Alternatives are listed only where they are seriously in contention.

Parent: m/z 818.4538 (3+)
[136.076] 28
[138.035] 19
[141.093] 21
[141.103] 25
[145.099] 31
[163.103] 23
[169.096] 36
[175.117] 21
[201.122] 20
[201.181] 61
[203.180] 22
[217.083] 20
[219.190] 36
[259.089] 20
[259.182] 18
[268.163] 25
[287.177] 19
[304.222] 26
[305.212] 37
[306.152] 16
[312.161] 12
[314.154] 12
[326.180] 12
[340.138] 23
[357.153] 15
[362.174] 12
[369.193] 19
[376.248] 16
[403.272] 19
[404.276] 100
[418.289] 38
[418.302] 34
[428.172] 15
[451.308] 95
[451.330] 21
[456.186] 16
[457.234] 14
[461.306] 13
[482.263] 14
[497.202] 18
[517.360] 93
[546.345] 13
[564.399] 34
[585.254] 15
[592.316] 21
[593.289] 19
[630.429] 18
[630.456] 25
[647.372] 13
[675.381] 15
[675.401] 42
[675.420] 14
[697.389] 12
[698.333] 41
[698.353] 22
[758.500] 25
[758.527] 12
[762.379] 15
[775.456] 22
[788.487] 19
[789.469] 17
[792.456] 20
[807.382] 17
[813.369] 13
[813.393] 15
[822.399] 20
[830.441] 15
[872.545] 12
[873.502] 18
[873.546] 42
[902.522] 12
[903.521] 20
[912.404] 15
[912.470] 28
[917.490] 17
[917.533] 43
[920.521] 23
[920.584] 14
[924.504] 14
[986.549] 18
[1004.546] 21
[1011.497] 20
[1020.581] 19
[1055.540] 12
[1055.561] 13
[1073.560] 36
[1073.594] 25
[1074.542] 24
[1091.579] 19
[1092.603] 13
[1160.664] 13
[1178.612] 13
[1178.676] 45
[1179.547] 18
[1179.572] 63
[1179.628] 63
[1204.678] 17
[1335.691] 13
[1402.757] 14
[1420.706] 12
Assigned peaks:
564.40  y2
418.30  b1
546.35  b2
675.40  b3
788.49  b4
917.53  b5
1004.55  b6
1091.58  b7
1204.68  b8
775.46  y4-17
903.52  y5-17
986.55  b6-18
1073.59  b7-18
1074.54  b7-17
1402.76  b10-18
305.21  tag ion
Potential peptides:
* (itraq8)-IQELESSLDTLQNNLK(itraq8) (confidence 0.99)
Modifications: an iTRAQ 8-plex tag on the N-terminus and an iTRAQ 8-plex tag on K16
Precursor error: -9.7 ppm
Matched intensity: 17%
Backbone bonds with an ion: 9 of 15
Source protein: Structural maintenance of chromosomes protein (Ahy_B02g058606, A0A445AEY8)
Organism: Arachis hypogaea
Stretches of unproven order: D9-N14, L15-K16

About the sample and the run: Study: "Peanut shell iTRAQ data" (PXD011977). The sample was prepared from Arachis hypogaea. Conditions of this sample: run type: fraction series; material: shell; extract: high-pH reversed-phase peptide fraction; itraq channels: mixed treatment conditions. The proteins underwent trypsin digestion. These spectra were measured on TripleTOF 5600.